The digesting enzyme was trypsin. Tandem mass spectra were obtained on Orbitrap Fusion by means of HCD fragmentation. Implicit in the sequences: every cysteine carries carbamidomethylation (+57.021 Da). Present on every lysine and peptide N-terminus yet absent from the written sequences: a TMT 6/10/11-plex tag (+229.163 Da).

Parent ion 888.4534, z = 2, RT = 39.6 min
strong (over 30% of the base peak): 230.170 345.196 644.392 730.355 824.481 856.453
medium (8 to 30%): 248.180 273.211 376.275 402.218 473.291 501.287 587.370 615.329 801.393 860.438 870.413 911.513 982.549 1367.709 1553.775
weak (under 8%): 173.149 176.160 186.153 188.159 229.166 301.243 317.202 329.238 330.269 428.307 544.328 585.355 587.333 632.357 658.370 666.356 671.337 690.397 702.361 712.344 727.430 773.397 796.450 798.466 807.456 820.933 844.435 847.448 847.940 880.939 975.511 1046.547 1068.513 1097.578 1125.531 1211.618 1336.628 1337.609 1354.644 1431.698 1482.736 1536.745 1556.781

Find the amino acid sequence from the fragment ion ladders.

The precursor's neutral mass is 1774.892 Da, given m/z 888.4534 and charge 2+.

With water plus a proton (19.018) as the starting point, the y ladder from the C-terminus reads:
y1 376.275: +357.257 = K(+229.16)
y3 587.370: +211.095 = a mass that would fit N + P
y4 644.392: +57.022 = G
y ion 975.511: +331.119 = a gap (residues unknown)
y ion 1046.547: +71.036 = A
y ion 1431.698: +385.151 = a gap (residues unknown)
From: last y ion; to: whole peptide (MH+); difference: 344.20 = possibly D, after taking off the terminal +229.16

The b ladder begins at 1.007 (a proton) and is read from the N-terminus:
b1 345.196: +344.189 = possibly D, after taking off the terminal +229.16
b2 402.218: +57.022 = G
b3 501.287: +99.069 = V
b4 615.329: +114.042 = N
b5 730.355: +115.026 = D
b6 801.393: +71.038 = A

Reading, N- to C-terminus: [344.189 Da]GVNDA[331.119 Da]G[211.095 Da]K (unresolved stretches are given as masses).

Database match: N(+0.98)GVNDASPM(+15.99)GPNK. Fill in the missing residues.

(+229.16)-N(+0.98) weighs 344.190, for the gap of 344.189.
SPM(+15.99) weighs 331.120, for the gap of 331.119.
PN weighs 211.096, for the gap of 211.095.
Calculated mass 1774.893 Da; observed 1774.892 Da.

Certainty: fairly confident, 90%
Alternatives: N(+0.98)GVNDASP(+15.99)MGPNK (doubtful, 5%)
Interpreted peaks (first sequence): 230.170 tag ion; 317.202 a_1; 345.196 b_1; 376.275 y_1; 402.218 b_2; 473.291 a_3; 501.287 b_3; 587.333 a_4; 587.370 y_3; 615.329 b_4; 644.392 y_4; 702.361 a_5; 712.344 b_5-H2O; 727.430 y_5-CH4SO; 730.355 b_5; 773.397 a_6; 801.393 b_6; 824.481 y_6-CH4SO; 856.453 parent-CH4SO²⁺; 870.413 b_7-H2O; 911.513 y_7-CH4SO; 975.511 y_7; 982.549 y_8-CH4SO; 1046.547 y_8; 1068.513 b_9-CH4SO; 1097.578 y_9-CH4SO; 1125.531 b_10-CH4SO; 1211.618 y_10-CH4SO; 1336.628 b_12-CH4SO; 1367.709 y_12-CH4SO; 1431.698 y_12